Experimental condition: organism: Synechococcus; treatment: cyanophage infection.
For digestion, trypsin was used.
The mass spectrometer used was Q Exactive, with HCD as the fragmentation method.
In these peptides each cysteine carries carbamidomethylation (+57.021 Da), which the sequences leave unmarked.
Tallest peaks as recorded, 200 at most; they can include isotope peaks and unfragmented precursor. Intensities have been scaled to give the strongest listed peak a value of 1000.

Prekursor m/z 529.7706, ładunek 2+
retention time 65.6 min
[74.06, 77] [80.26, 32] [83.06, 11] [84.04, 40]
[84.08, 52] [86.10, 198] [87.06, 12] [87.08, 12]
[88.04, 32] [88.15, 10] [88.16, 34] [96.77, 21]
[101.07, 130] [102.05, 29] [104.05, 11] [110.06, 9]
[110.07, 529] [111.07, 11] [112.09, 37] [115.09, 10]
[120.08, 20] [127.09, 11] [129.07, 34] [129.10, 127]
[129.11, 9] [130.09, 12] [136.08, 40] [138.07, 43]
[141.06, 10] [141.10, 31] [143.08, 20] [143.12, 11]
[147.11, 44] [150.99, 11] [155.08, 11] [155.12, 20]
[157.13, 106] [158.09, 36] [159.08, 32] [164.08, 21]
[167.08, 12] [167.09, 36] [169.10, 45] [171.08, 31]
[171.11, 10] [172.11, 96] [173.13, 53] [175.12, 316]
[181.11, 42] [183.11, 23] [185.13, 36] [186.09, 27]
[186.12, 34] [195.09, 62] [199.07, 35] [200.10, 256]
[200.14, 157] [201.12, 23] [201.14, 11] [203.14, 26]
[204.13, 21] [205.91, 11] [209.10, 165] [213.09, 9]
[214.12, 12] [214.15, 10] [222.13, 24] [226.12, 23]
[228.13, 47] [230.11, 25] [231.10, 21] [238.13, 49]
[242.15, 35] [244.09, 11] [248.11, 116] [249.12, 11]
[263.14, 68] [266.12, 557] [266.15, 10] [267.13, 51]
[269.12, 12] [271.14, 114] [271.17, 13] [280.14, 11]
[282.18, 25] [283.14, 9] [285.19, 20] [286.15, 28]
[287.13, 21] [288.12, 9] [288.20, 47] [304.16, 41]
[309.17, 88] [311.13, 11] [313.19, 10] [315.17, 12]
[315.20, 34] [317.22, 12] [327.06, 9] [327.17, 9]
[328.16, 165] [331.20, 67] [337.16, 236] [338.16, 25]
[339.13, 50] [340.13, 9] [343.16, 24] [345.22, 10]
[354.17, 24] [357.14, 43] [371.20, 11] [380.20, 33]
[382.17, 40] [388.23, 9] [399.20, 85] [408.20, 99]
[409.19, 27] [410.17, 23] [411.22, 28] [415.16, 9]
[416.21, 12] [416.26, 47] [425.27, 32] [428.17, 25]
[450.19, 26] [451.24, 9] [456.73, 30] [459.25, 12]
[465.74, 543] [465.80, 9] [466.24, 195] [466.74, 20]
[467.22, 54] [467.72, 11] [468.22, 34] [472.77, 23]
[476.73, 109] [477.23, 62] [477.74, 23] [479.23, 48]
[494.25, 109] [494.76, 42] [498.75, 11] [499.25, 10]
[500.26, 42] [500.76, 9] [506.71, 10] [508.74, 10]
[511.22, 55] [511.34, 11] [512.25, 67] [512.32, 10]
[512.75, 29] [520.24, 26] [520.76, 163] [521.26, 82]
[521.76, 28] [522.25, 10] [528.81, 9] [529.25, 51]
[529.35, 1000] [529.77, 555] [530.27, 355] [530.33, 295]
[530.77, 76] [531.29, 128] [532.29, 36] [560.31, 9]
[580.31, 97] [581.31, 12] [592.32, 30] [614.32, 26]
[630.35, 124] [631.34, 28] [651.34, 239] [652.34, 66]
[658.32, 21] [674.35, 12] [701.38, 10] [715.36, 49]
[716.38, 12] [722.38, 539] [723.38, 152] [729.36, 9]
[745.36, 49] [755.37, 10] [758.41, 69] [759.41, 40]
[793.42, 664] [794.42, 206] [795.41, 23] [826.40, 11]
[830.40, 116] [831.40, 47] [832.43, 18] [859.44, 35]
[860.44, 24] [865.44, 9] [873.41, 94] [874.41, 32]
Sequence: AGHAAALYER (prob. 0.99)
PTMs: none
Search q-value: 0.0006
Precursor neutral mass: 1057.527 Da
Termini: one end was not made by the enzyme
Order taken from the database: none
Peak labels: 84.04 = imm E-H2O, 86.10 = imm L/I, 101.07 = a2, 102.05 = imm E, 110.07 = imm H, 111.07 = imm H 13C, 112.09 = imm R-NH3, 115.09 = internal AA-CO, 129.07 = b2, 129.11 = imm R, 136.08 = imm Y, 143.08 = internal AA, 157.13 = internal AL-CO, 158.09 = y1-NH3, 167.09 = internal GH-CO, 175.12 = y1, 181.11 = internal HA-CO, 185.13 = internal AL, 195.09 = internal GH, 209.10 = internal HA, 214.12 = internal AAA, 238.13 = a3, 248.11 = b3-H2O, 249.12 = b3-H2O 13C, 266.12 = b3, 267.13 = b3 13C, 280.14 = internal HAA, 286.15 = y2-H2O, 287.13 = y2-NH3, 304.16 = y2, 309.17 = a4, 337.16 = b4, 338.16 = b4 13C, 380.20 = a5, 408.20 = b5, 450.19 = y3-NH3, 451.24 = a6, 456.73 = y8-H2O^2+, 465.74 = y8^2+, 466.24 = y8^2+ 13C, 467.22 = y3, 468.22 = y3 13C, 477.23 = internal ALYE, 479.23 = b6, 494.25 = y9^2+, 494.76 = y9^2+ 13C, 520.76 = prec-H2O^2+, 521.26 = prec-H2O^2+ 13C, 529.77 = prec^2+, 530.27 = prec^2+ 13C, 530.77 = prec^2+ 13C2, 580.31 = y4, 581.31 = y4 13C, 592.32 = b7, 651.34 = y5, 652.34 = y5 13C, 722.38 = y6, 723.38 = y6 13C, 755.37 = b8, 793.42 = y7, 794.42 = y7 13C